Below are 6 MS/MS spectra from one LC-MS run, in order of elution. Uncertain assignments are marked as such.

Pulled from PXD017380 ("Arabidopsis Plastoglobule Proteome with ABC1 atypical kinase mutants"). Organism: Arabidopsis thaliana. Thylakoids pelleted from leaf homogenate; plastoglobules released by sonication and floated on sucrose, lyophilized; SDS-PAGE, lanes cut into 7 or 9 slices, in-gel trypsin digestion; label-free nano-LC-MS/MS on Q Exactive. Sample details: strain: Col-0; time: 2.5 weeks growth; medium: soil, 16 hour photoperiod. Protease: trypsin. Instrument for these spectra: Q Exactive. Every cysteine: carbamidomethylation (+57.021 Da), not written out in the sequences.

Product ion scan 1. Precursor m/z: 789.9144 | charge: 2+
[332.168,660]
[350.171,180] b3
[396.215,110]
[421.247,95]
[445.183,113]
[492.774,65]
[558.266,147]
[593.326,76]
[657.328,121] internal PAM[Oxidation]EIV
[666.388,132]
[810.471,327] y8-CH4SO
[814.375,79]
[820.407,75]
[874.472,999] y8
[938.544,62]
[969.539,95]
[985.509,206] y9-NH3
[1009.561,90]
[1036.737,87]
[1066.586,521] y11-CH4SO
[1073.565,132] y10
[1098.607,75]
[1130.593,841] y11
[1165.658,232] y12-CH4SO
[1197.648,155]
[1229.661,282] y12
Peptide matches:
* YSVVGAQPAM[Oxidation]EIVAK | 0.90
Bond coverage: 4 of 14
Observed mass: 1577.814 Da

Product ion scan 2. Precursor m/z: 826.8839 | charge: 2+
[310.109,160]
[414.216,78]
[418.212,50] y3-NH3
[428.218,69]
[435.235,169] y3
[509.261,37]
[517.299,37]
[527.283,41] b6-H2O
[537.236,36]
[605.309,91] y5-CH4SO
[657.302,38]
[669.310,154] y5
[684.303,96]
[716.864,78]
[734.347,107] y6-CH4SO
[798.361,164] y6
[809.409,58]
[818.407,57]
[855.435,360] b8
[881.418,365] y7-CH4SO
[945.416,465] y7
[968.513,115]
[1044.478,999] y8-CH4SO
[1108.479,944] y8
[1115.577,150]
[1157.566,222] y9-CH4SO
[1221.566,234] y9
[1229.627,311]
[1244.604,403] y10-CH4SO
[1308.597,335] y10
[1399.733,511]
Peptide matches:
* VSGTSIYFESM[Oxidation]PYR | 0.99
Bond coverage: 7 of 13
Observed mass: 1651.753 Da

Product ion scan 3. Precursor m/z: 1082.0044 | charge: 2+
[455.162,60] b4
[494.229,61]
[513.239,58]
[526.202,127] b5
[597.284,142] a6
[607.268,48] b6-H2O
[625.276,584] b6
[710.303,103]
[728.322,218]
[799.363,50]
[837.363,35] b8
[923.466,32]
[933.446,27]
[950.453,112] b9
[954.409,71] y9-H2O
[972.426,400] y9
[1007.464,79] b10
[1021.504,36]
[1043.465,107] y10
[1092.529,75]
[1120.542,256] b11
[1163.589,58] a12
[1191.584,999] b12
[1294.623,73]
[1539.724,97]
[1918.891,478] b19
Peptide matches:
* MHGEAVPDLGLAPGTQETNPE | 0.90
Bond coverage: 9 of 20
Observed mass: 2161.994 Da

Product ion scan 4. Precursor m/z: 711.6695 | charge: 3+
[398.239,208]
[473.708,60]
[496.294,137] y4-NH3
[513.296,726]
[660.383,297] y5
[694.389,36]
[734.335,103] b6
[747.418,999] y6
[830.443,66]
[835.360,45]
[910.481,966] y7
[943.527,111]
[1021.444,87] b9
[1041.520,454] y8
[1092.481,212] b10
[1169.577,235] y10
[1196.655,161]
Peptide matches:
* NVVCNFTEGAMYSFPQIR | 0.90
Bond coverage: 7 of 17
Observed mass: 2131.987 Da

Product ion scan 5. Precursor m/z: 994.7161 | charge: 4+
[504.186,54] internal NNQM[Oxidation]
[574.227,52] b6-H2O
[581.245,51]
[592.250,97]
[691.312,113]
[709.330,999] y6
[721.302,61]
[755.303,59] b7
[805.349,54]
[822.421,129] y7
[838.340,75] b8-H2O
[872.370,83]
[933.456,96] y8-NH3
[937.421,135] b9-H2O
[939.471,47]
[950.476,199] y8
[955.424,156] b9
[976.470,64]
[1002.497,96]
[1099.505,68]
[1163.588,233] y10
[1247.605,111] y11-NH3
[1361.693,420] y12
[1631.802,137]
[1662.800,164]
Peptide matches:
* M[Oxidation]GGTTQYTVNNQM[Oxidation]VNATLMNIADNPTNVQLPGMYNK | 0.30
* M[Oxidation]GGTTQYTVNNQMVNATLM[Oxidation]NIADNPTNVQLPGMYNK | 0.30
* something else | 0.40
The site of the modification is ambiguous.
Observed mass: 3974.835 Da

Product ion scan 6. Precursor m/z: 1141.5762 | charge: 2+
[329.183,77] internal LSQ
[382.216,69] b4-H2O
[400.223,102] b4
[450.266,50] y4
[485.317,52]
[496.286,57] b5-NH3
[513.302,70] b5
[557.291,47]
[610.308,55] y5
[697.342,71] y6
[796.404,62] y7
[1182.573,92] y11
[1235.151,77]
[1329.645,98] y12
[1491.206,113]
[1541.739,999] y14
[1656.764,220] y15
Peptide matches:
* ALSQIIDPDFGTDIVSCGFVK | 0.99
Bond coverage: 10 of 20
Observed mass: 2281.138 Da